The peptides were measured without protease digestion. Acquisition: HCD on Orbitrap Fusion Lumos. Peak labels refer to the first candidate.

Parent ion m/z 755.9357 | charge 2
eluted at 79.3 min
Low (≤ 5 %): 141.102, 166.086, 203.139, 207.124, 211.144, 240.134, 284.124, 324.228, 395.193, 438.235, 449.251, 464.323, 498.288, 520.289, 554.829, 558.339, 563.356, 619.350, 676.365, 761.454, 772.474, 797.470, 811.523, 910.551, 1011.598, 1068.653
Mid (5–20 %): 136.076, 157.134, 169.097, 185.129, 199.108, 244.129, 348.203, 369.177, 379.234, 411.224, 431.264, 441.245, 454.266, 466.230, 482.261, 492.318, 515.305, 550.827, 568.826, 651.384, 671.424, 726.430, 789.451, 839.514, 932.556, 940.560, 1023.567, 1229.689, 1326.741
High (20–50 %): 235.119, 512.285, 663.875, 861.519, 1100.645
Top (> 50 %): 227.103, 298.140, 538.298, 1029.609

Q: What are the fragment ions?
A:
m/z 441.245: y4
m/z 538.298: y5 +P
m/z 651.384: y6 +L
m/z 861.519: y8 +PL
m/z 431.264: y8(2+)
m/z 932.556: y9 +A
m/z 1029.609: y10 +P
m/z 515.305: y10(2+)
m/z 1100.645: y11 +A
m/z 550.827: y11(2+)
m/z 1229.689: y12 +E
m/z 1326.741: y13 +P
m/z 663.875: y13(2+)
m/z 185.129: b2 +AL
m/z 411.224: b4 +PE
m/z 482.261: b5 +A
m/z 520.289: y5-18
m/z 1011.598: y10-18
m/z 157.134: a2
m/z 454.266: a5
m/z 141.102: int AP-28
m/z 169.097: int AP
m/z 199.108: int PE-28
m/z 207.124: int PH-28
m/z 211.144: int LP
m/z 227.103: int PE
m/z 235.119: int PH
m/z 240.134: int APA
m/z 298.140: int PEA
m/z 324.228: int PLL
m/z 348.203: int LPH
m/z 369.177: int EAPA
m/z 379.234: int PAPL
m/z 395.193: int PEAP
m/z 449.251: int PHIT
m/z 466.230: int PEAPA
m/z 492.318: int PAPLL
m/z 558.339: int PLLPH
m/z 671.424: int PLLPHI

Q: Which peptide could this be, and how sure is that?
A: ALPEAPAPLLPHITA (99%)

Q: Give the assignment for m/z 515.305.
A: The identity of the m/z 515.305 peak is y10(2+): the last 10 residues (PAPLLPHITA), charge 2+.